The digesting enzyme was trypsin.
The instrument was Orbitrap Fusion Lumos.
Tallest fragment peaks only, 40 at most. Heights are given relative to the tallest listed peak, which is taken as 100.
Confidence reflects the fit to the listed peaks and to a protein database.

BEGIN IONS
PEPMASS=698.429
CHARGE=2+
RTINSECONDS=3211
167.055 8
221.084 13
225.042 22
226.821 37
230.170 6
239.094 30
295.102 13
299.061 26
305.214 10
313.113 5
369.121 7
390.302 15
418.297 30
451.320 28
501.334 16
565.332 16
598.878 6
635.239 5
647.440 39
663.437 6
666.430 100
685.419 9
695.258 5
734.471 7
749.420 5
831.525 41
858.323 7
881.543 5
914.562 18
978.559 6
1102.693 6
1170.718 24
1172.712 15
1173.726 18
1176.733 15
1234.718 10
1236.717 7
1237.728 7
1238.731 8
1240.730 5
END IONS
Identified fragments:
y1 +K(+304.21)	451.320
y3 +PV	647.440
y4 +S	734.471
y5 +P	831.525
y6 +M(+15.99)	978.559
b1 +(+304.21)-L	418.297
b2 +M(+15.99)	565.332
b4 +PS	749.420
y6-CH4SO	914.562
b2-CH4SO	501.334
b4-CH4SO	685.419
b6-CH4SO	881.543
a1	390.302
precursor-CH4SO^2	666.430
tag ion	305.214
Suggested sequence: (+304.21)-LM(+15.99)PSPVK(+304.21)
Match probability: 99%
Alternative assignments: n/a
Modified residues: a TMTpro tag on the N-terminus, oxidation on M2 and a TMTpro tag on K7
Elemental formula: C51[13C]14H112N10[15N]4O16S
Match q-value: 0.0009
Order not shown by the fragments: P5-V6